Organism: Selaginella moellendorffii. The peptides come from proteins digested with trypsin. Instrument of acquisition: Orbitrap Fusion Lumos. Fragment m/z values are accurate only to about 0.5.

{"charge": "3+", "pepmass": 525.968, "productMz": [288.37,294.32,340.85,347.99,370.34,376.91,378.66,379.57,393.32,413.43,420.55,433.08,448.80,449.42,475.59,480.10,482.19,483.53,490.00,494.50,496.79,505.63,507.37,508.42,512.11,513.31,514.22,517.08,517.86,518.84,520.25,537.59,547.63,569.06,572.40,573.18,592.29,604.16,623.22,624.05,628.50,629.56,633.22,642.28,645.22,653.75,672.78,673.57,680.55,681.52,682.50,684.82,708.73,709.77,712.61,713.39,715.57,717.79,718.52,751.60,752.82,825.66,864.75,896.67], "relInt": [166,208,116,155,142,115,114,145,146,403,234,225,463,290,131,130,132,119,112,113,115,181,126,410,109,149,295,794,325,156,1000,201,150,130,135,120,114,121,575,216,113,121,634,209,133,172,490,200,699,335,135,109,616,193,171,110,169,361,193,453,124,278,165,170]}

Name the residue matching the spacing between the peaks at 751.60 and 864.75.
The separation is 113.15, consistent with leucine or isoleucine (L/I) at residue mass 113.08.

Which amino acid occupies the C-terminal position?
K (lysine).

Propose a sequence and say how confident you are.
AAGAVIATGIAWTVFK [confident]

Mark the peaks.
294.32: y2
370.34: b5
393.32: y3
413.43: b10²⁺
448.80: b11²⁺
483.53: b6
494.50: y4
512.11: y9²⁺
520.25: prec-H2O³⁺
547.63: y10²⁺
604.16: y11²⁺
633.22: b14-H2O²⁺
642.28: b14²⁺
653.75: y12²⁺
680.55: y5
681.52: y5 isotope
712.61: b9
715.57: b15²⁺
717.79: y14²⁺
751.60: y6
825.66: b10
864.75: y7
896.67: b11

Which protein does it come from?
LysM domain-containing protein (SELMODRAFT_438100, D8QU39), residues 46 to 61; it is shared, with other genes numbering 1.

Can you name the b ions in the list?
b5, b6, b9, b10, b11, b14 and b15.